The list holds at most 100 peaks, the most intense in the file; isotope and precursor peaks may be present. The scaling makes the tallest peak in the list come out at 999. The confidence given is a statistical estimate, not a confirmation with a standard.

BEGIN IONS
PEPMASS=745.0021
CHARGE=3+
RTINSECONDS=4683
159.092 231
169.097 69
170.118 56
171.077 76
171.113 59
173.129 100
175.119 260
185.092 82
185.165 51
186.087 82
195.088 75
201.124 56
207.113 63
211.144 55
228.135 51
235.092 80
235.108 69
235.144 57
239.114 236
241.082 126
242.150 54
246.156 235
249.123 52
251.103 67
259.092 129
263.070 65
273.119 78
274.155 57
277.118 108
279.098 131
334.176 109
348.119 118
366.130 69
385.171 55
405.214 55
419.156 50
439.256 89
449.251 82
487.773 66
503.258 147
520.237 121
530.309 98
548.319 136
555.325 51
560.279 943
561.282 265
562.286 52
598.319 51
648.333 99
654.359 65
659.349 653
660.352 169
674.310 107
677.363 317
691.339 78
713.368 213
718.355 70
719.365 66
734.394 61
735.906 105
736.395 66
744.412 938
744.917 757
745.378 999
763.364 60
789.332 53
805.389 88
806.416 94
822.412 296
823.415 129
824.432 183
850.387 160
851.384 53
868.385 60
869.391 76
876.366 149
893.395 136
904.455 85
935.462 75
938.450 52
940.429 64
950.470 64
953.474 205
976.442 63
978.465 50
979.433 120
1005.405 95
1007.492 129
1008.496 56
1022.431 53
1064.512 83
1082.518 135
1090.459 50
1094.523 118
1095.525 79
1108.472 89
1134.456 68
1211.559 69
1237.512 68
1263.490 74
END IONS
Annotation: 235.092 -> y(2) | 520.237 -> y(4) | 691.339 -> y(5) | 893.395 -> y(7) | 1022.431 -> y(8) | 239.114 -> b(2) | 449.251 -> b(4) | 548.319 -> b(5) | 677.363 -> b(6) | 824.432 -> b(7) | 953.474 -> b(8) | 1082.518 -> b(9) | 1211.559 -> b(10) | 674.310 -> y(5)-NH3 | 789.332 -> y(6)-NH3 | 876.366 -> y(7)-NH3 | 1005.405 -> y(8)-NH3 | 1134.456 -> y(9)-NH3 | 1263.490 -> y(10)-NH3 | 530.309 -> b(5)-H2O | 659.349 -> b(6)-H2O | 806.416 -> b(7)-H2O | 935.462 -> b(8)-H2O | 1064.512 -> b(9)-H2O | 439.256 -> int. PLVE | 660.352 -> b(6)-H2O isotope
Proposed sequence: HTPLVEFEEEESDK[Carbamyl]RESE [very likely]
Monoisotopic mass: 2231.9819 Da | Matched intensity: 27% | Bonds covered: 12 of 17 | Protein's organism: Homo sapiens | Measured neutral mass: 2231.984 Da | Order not shown by the fragments: H1-T2, P3-L4, S12-D13, R15-E16, S17-E18

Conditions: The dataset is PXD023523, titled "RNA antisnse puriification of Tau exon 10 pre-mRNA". The sample was taken from Homo sapiens. Proteolytic enzyme: trypsin. Note that the data were acquired on Q Exactive HF with HCD fragmentation.